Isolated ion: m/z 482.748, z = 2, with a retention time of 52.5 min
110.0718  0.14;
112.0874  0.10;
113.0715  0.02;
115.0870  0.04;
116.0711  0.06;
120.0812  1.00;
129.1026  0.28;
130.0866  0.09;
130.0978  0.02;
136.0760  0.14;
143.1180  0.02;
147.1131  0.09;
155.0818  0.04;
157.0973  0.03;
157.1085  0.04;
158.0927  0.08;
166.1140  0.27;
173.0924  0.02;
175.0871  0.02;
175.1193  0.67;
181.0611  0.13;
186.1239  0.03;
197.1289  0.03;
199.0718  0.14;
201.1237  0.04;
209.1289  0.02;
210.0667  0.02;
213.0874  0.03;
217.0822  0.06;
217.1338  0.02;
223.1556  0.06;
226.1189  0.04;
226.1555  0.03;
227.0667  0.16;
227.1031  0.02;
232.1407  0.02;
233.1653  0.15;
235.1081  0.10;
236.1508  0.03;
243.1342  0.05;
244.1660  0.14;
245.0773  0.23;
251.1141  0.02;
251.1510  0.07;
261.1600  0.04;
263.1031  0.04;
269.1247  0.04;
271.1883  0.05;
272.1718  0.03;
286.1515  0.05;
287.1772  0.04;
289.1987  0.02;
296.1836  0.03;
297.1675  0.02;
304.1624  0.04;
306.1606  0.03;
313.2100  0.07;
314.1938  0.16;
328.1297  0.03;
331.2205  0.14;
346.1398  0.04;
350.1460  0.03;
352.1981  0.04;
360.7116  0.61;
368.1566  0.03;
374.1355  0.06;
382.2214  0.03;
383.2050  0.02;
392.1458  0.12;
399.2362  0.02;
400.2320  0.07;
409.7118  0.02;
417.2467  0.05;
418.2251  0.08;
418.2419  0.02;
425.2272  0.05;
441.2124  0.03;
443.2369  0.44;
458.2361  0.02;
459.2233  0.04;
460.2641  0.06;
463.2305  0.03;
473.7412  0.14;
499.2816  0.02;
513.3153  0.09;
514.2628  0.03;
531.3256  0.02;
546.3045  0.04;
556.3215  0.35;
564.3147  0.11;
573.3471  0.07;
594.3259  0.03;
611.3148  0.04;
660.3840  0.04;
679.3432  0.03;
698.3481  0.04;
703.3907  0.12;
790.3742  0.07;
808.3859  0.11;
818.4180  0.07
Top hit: EDFLRER (very high)
Matched intensity: 57% | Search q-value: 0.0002 | Species: Mus musculus | Measured neutral mass: 963.481 Da
Interpreted peaks:
* 112.0874 = immonium R-NH3
* 120.0812 = immonium F
* 157.1085 = y_1-H2O
* 158.0927 = y_1-NH3
* 175.1193 = y_1
* 217.0822 = a_2
* 227.0667 = b_2-H2O
* 233.1653 = int FL-CO
* 235.1081 = int DF-CO
* 245.0773 = b_2
* 261.1600 = int FL
* 263.1031 = int DF
* 286.1515 = y_2-H2O
* 287.1772 = y_4²⁺
* 304.1624 = y_2
* 352.1981 = y_5-NH3²⁺
* 360.7116 = y_5²⁺
* 374.1355 = b_3-H2O
* 392.1458 = b_3
* 399.2362 = int LRE
* 409.7118 = y_6-NH3²⁺
* 418.2251 = y_6²⁺
* 443.2369 = y_3-NH3
* 460.2641 = y_3
* 473.7412 = precursor-H2O²⁺
* 546.3045 = int FLRE
* 556.3215 = y_4-NH3
* 573.3471 = y_4
* 703.3907 = y_5-NH3
* 790.3742 = b_6
* 818.4180 = y_6-NH3

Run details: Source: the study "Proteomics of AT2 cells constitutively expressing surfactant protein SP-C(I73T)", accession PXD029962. Derived from Mus musculus. The protease here was trypsin. Recorded with HCD fragmentation (instrument: Q Exactive HF).